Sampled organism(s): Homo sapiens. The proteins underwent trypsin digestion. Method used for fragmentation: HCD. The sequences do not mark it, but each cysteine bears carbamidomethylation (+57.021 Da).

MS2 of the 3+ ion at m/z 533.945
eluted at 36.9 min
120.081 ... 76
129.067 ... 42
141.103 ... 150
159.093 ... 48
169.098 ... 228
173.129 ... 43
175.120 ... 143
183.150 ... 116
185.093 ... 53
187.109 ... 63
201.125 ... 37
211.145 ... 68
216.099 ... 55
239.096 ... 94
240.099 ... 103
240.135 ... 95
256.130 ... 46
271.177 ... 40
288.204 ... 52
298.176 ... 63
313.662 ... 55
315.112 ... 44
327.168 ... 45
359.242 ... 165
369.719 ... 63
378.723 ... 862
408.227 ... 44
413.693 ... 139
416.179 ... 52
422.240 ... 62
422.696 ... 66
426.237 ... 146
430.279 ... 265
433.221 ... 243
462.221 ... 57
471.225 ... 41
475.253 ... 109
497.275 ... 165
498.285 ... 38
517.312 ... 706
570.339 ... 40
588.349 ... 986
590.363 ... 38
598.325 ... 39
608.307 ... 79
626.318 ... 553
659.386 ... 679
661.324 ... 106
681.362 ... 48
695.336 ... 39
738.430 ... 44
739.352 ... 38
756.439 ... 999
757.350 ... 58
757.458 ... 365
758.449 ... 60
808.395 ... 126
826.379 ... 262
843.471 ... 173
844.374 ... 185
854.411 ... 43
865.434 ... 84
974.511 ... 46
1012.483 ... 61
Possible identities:
1. PLSQAEMSPAASAAIR (prob. 99%)
Modified residues: none | Formula: C67H114N20O23S | Calculated mass: 1598.8086 Da | Share of listed intensity explained: 77% | Measured neutral mass: 1598.813 Da | Order not shown by the fragments: P1-L2
Peak labels: y1 +R at 175.120 | y2 +I at 288.204 | y3 +A at 359.242 | y4 +A at 430.279 | y5 +S at 517.312 | y6 +A at 588.349 | y7 +A at 659.386 | y8 +P at 756.439 | y8^2+ at 378.723 | y9 +S at 843.471 | y9^2+ at 422.240 | y10 +M at 974.511 | b2 +PL at 211.145 | b3 +S at 298.176 | b4 +Q at 426.237 | b5 +A at 497.275 | b6 +E at 626.318 | b10 at 1012.483 | y2-NH3 at 271.177 | y6-H2O at 570.339 | y8-H2O at 738.430 | y8-H2O^2+ at 369.719 | b4-H2O at 408.227 | b6-H2O at 608.307 | b7-H2O at 739.352 | b8-H2O at 826.379 | a2 at 183.150 | a6 at 598.325 | internal-PA-CO at 141.103 | internal-PA at 169.098 | internal-LS-CO at 173.129 | internal-SP at 185.093 | internal-LS at 201.125 | internal-SQ at 216.099 | internal-PAA at 240.135 | internal-SPA at 256.130 | internal-SPAA at 327.168 | internal-SQAE at 416.179